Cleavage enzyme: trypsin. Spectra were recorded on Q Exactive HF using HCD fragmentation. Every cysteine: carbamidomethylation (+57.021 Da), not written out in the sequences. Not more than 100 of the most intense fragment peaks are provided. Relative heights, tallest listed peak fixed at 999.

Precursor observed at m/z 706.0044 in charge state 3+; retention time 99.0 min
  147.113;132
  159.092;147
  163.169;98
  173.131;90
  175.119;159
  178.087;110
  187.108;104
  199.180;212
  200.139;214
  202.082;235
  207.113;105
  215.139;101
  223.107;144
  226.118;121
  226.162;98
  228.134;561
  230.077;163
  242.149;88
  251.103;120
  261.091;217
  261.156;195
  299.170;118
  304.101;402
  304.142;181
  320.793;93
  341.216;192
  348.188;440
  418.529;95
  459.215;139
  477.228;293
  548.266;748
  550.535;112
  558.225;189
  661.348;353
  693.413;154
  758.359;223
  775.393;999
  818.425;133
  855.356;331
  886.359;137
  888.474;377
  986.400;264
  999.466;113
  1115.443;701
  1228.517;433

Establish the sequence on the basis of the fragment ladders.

From precursor m/z 706.0044 and charge 3+, the neutral mass comes to 2114.991 Da.

Series: y; read from: C-terminus; start: water plus a proton (19.018):
y1 147.113: +128.095 = K
y2 261.156: +114.043 = N
y3 348.188: +87.032 = S
y4 477.228: +129.040 = E
y5 548.266: +71.038 = A
y6 661.348: +113.082 = L/I
y7 775.393: +114.045 = N
y8 888.474: +113.081 = L/I
Delta (MH+ - last y): 1227.52 = residues left unassigned

b series, reading in from the N-terminus, initial value a proton (1.007):
b2 230.077: +229.070 = possibly D + N (order not shown)
b? 855.356: +625.279 = residues left unassigned
b? 986.400: +131.044 = M
b? 1115.443: +129.043 = E
b? 1228.517: +113.074 = L/I

Result: [gap 229.070][gap 625.279]MELLNLAESNK, incomplete where a mass is shown. L stands for leucine or isoleucine, which have the same mass.

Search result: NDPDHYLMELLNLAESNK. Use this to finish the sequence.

229.070 = ND (calculated 229.070)
625.279 = PDHYL (calculated 625.286)
The peptide's calculated mass is 2114.994 Da.

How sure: almost certain, 99%
Ions assigned: 775.393 (y7); 548.266 (y5); 1115.443 (b9); 228.134 (int. LN); 348.188 (y3); 1228.517 (b10); 888.474 (y8); 661.348 (y6); 855.356 (b7); 477.228 (y4); 986.400 (b8); 202.082 (a2); 758.359 (y7-17); 261.091 (int. ME); 200.139 (int. LN-28); 261.156 (y2); 341.216 (int. LLN); 558.225 (b9^2+); 230.077 (b2); 459.215 (y4-18); 147.113 (y1); 299.170 (int. NLA)